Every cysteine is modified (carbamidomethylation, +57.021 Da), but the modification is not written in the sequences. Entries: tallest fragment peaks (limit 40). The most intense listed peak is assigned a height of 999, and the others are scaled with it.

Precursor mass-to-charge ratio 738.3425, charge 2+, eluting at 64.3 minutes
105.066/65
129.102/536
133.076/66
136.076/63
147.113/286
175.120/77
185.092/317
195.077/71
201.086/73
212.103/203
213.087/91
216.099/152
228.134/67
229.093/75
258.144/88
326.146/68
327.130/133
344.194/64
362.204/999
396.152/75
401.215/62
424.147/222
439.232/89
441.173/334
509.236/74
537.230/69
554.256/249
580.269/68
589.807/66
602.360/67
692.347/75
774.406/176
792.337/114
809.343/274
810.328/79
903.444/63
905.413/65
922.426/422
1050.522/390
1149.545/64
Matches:
* DPNNLLNDW(diox)SQK, 0.90
Mods: dioxidation on W9
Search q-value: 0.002
Protein: 26S proteasome non-ATPase regulatory subunit 12 (PSMD12, O00232)
Residues: 420-431
Ion assignments:
ion	m/z
y1	147.113
y3	362.204
y4	580.269
y6	809.343
y7	922.426
y9	1149.545
b2	213.087
b3	327.130
b4	441.173
b5	554.256
y1-H2O	129.102
y2-NH3	258.144
y3-H2O	344.194
b2-H2O	195.077
b4-NH3	424.147
b5-NH3	537.230
a2	185.092
int PN	212.103
int SQ	216.099
int NL	228.134
int NN	229.093
int PNN	326.146
int PNNL	439.232

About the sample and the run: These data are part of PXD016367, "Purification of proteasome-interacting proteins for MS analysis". Species of origin: Homo sapiens. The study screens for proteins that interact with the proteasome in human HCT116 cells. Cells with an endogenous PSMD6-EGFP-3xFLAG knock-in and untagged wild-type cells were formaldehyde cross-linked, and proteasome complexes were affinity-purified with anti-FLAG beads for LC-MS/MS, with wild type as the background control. Sample details: strain: HCT116; material: cells; genotype: PSMD6-EGFP-3xFLAG knock-in (homozygous); treatment: formaldehyde cross-linking 0.2%; extract: anti-FLAG pull-down, FLAG peptide elution. Enzyme: trypsin. Instrument: Q Exactive; fragmentation: HCD.